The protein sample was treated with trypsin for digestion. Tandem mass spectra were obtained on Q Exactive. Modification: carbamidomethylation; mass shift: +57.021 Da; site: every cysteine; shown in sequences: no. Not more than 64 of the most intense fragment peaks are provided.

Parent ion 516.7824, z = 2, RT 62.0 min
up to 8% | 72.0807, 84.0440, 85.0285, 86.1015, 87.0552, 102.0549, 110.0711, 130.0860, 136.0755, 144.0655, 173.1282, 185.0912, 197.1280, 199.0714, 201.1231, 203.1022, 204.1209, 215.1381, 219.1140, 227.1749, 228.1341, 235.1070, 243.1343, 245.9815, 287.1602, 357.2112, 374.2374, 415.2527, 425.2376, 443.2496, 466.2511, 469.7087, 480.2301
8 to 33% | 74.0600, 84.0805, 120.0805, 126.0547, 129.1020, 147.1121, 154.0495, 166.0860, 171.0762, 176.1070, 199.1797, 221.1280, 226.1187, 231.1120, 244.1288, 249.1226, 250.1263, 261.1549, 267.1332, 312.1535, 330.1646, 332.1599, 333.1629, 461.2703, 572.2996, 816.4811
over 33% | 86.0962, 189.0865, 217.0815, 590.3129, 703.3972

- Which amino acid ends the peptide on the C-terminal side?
  Lysine [K].

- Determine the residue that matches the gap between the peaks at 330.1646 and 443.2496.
  Difference 113.0850, in line with leucine or isoleucine (L/I) (residue mass 113.0841).

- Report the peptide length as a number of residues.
  9 residues in total.

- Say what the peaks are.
  84.0440 Imm-E-H2O
84.0805 Imm-K-NH3
86.0962 Imm-L/I
87.0552 Imm-N
102.0549 Imm-E
129.1020 y1-H2O
130.0860 y1-NH3
147.1121 y1
173.1282 internal-SL-CO
189.0865 a2
199.0714 b2-H2O
199.1797 internal-LL-CO
201.1231 internal-SL
215.1381 internal-EL-CO
217.0815 b2
227.1749 internal-LL
228.1341 internal-LN
243.1343 internal-EL
244.1288 y2-NH3
261.1549 y2
312.1535 b3-H2O
330.1646 b3
357.2112 y3-NH3
374.2374 y3
415.2527 a4
425.2376 b4-H2O
443.2496 b4
461.2703 y4
590.3129 y5
703.3972 y6
816.4811 y7

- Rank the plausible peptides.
  SELLESLNK 0.99